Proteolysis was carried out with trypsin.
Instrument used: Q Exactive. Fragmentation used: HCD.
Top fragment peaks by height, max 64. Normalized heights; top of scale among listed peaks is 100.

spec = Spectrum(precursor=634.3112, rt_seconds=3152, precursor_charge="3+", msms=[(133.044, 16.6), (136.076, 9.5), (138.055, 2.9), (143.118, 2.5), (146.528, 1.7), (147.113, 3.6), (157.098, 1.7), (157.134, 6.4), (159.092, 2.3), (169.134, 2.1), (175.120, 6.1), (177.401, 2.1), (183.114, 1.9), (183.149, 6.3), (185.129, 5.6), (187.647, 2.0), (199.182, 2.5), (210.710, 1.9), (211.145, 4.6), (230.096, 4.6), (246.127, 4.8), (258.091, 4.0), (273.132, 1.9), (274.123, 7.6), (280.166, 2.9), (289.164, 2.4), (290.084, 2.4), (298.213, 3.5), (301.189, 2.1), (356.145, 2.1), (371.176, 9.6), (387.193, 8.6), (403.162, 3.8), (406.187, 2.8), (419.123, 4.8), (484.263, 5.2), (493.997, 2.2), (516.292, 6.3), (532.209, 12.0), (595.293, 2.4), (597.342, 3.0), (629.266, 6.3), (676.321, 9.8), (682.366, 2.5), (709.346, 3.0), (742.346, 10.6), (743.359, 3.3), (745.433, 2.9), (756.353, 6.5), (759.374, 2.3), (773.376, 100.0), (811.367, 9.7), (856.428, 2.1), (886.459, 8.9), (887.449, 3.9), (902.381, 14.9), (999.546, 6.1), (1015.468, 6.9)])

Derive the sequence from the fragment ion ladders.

Precursor at m/z 634.3112 and 3+, hence neutral mass 1899.912 Da.

Reading the y ions from the C-terminus, with water plus a proton (19.018) as the start:
y1 175.120: +156.102 = R
y 289.164: +114.044 = possibly N, or G + G
y 516.292: +227.128 = a gap that fits A + R, or L/I + N, or Q + V (order open)
y 676.321: +160.029 = C(+57.02)
y 773.376: +97.055 = P
y 886.459: +113.083 = L/I
y 999.546: +113.087 = L/I
From: last y ion; to: whole peptide (MH+); difference: 901.37 = an unresolved gap

From the N-terminus, the b series, with one proton (1.007) as its origin:
b2 274.123: +273.116 = a gap that fits C(+57.02) + L/I, or S + W (order open)
b3 403.162: +129.039 = E
b4 532.209: +129.047 = E
b5 629.266: +97.057 = P
b6 742.346: +113.080 = L/I
b7 902.381: +160.035 = C(+57.02)
b8 1015.468: +113.087 = L/I

These steps get as far as <273.116>EEPLC[Carbamidomethyl]LLPC[Carbamidomethyl]<227.128><114.044>R, leaving the gaps open. Each L may be isoleucine.

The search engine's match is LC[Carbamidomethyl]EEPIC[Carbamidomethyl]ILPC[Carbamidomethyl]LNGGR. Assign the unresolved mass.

Gap 273.116 -> LC[Carbamidomethyl] (273.115)
Gap 227.128 -> LN (227.127)
Gap 114.044 -> GG (114.043)
The whole peptide comes to 1899.901 Da, against 1899.912 measured.

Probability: 0.99
Annotation: 773.38 -> y7+, 133.04 -> imm. C(cam), 902.38 -> b7+, 532.21 -> b4+, 742.35 -> b6+, 676.32 -> y6+, 371.18 -> int(PIC[Carbamidomethyl]), 886.46 -> y8+, 387.19 -> y7++, 274.12 -> b2+, 1015.47 -> b8+, 756.35 -> y7-NH3+, 516.29 -> y5+, 629.27 -> b5+, 183.15 -> int(PI-CO), 175.12 -> y1+, 999.55 -> y9+, 484.26 -> int(PIC[Carbamidomethyl]I), 419.12 -> int(C[Carbamidomethyl]EE), 246.13 -> a2+, 211.15 -> int(PI), 230.10 -> int(PC[Carbamidomethyl]-CO), 258.09 -> int(PC[Carbamidomethyl]), 403.16 -> b3+, 597.34 -> int(PIC[Carbamidomethyl]IL), 289.16 -> y3+, 290.08 -> int(C[Carbamidomethyl]E), 356.15 -> int(EEP)